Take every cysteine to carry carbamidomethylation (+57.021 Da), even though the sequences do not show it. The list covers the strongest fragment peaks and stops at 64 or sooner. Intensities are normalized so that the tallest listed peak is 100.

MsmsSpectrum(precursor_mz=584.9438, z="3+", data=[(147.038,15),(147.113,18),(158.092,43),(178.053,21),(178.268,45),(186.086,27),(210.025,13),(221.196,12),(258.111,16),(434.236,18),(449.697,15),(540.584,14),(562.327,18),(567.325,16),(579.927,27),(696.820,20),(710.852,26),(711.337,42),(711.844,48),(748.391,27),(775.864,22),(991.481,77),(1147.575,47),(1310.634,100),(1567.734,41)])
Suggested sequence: NAEQYK(fo)DQADKASTR
ID confidence: 0.90
Formula: C71H113N23O29
Cleavages seen: 7 of 14
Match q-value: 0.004
Species: Homo sapiens
Measured neutral mass: 1751.810 Da
Assigned peaks: a2 at 158.09 | b2 at 186.09 | y4 at 434.24 | y5 at 562.33 | y12-H2O^2 at 710.85 | y12-NH3^2 at 711.34 | y12-NH3^2 iso1 at 711.84 | y7 at 748.39 | y13-NH3^2 at 775.86 | y9 at 991.48 | y10 at 1147.58 | y11 at 1310.63 | y13 at 1567.73

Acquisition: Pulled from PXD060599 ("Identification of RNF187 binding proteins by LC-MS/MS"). Organism of origin: Homo sapiens. The study asks which proteins bind the E3 ubiquitin ligase RNF187 in human spermatogonial stem cells. A human spermatogonial stem cell line was transfected with either a GFP control plasmid or a Flag-RNF187 plasmid. Anti-Flag immunoprecipitates were analysed by in-gel digestion and label-free LC-MS/MS. The sample: strain: human spermatogonial stem cell line; material: cell lysate immunoprecipitate; treatment: Flag-RNF187 bait (anti-Flag IP); genotype: overexpression of Flag-RNF187; medium: DMEM/F-12 with 10% FBS; extract: anti-Flag immunoprecipitation, in-gel tryptic digest. The proteins were cleaved with trypsin. Note that the instrument was Orbitrap Fusion Lumos. Processing: isotope clusters collapsed and converted to charge 1; other peaks left as measured.